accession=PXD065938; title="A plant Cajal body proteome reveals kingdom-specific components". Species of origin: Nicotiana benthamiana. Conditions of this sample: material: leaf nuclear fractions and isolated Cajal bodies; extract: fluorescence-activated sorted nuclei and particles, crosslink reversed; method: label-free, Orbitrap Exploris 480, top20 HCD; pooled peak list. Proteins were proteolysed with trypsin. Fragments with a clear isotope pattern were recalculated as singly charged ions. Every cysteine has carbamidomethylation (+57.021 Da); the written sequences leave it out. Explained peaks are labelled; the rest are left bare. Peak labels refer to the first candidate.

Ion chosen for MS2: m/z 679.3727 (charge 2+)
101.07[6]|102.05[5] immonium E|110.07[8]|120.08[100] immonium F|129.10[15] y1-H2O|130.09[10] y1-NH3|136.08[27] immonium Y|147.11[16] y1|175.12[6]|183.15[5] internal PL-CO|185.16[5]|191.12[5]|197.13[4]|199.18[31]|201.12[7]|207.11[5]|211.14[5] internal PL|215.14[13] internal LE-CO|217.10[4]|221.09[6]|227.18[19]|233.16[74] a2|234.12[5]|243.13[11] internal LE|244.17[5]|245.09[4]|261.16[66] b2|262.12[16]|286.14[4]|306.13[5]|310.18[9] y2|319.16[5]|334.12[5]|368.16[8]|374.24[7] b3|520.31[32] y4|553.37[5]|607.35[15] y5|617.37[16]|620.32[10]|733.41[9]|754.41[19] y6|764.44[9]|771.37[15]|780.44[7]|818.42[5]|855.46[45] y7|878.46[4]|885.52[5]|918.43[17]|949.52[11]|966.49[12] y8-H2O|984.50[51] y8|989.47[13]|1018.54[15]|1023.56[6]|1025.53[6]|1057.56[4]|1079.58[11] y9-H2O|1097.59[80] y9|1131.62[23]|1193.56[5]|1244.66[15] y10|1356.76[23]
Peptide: IFLETFSPLYK
Estimated probability: 0.99
Modified residues: none
Precursor error: -1.5 ppm
Explained intensity: 63%
Cleavages seen: 9 of 10
Residues whose order the peaks leave open: P8-L9